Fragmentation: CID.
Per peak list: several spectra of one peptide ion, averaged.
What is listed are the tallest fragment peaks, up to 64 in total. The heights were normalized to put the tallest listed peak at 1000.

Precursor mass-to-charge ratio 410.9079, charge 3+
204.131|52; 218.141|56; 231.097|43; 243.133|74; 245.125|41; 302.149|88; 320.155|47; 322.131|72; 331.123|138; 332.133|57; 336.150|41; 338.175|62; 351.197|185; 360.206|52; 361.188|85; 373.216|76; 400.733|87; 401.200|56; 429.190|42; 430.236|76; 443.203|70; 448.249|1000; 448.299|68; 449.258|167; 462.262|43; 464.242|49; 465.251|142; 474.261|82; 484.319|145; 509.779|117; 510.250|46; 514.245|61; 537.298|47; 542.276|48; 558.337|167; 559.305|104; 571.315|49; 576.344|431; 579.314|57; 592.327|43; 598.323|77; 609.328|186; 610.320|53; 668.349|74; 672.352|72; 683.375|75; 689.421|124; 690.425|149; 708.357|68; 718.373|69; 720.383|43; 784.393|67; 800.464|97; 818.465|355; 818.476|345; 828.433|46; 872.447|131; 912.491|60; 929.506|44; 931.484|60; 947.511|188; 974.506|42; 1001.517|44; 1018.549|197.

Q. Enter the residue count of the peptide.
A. Number of residues: 11.

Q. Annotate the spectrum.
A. 204.131 y2, 351.197 y3, 448.249 y4, 576.344 y5, 689.421 y6, 818.476 y7, 947.511 y8, 474.261 y8 2+, 1018.549 y9, 509.779 y9 2+, 559.305 y10 2+, 542.276 b5, 430.236 y4-H2O, 800.464 y7-H2O, 400.733 y7-H2O 2+, 929.506 y8-H2O, 465.251 y8-H2O 2+, 1001.517 y9-NH3, 243.133 internal EL, 245.125 internal PF, 302.149 internal PFG, 373.216 internal KPF, 429.190 internal VAEE, 443.203 internal AEEL, 449.258 y4 isotope

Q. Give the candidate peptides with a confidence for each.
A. LVAEELKPFGK
Match confidence: secure

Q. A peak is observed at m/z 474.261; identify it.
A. The peak at m/z 474.261 belongs to y8 2+, i.e. the last 8 residues (EELKPFGK), charge 2+.

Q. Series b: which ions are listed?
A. b5.